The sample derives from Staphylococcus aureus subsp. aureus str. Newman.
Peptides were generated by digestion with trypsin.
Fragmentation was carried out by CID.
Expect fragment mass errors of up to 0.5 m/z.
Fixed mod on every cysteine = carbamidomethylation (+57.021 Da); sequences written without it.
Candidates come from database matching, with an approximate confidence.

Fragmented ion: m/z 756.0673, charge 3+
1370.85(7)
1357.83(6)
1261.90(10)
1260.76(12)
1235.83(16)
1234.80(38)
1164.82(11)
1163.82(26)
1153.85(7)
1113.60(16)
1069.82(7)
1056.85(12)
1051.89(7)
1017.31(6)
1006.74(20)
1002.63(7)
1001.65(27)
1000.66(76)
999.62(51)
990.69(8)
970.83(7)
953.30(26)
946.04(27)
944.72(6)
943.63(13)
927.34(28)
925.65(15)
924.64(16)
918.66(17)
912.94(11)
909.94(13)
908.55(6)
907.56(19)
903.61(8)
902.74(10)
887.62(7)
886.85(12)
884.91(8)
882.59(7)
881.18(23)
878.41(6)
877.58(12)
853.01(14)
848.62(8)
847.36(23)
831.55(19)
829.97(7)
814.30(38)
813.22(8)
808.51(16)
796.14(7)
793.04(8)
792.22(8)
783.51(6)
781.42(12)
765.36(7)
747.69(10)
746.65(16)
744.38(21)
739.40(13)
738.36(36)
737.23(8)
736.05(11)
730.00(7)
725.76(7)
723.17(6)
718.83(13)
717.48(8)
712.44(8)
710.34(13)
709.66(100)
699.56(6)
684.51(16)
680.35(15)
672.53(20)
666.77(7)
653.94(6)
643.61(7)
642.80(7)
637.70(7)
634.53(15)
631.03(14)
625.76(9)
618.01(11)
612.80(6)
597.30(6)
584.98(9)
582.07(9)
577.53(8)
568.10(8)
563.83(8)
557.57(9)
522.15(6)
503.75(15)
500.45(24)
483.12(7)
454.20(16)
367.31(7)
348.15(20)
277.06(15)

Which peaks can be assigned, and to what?
y5 597.30
y6 +S 684.51
y7 +F 831.55
y9 +PA 999.62
y9^2 500.45
y10 +N 1113.60
y10^2 557.57
y11 +F 1260.76
y11^2 631.03
y13^2 +VV 730.00
b7 808.51
b8 +V 907.56
b9 +V 1006.74
b10 +F 1153.85
b10^2 577.53
b11^2 +N 634.53
b14^2 +PAF 792.22
b19^2 1056.85
b13-H2O^2 709.66
y12^2 or b6 680.35
b8 isotope 908.55
y11 isotope 1261.90

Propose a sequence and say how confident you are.
DR(+10.01)EGIVQVVFNPAFSEEALK(+8.01) [99%]

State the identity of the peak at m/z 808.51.
m/z 808.51 corresponds to b7, i.e. the first 7 residues (DREGIVQ), charge 1+.

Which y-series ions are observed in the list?
y5, y6, y7, y9, y10, y11 and y13.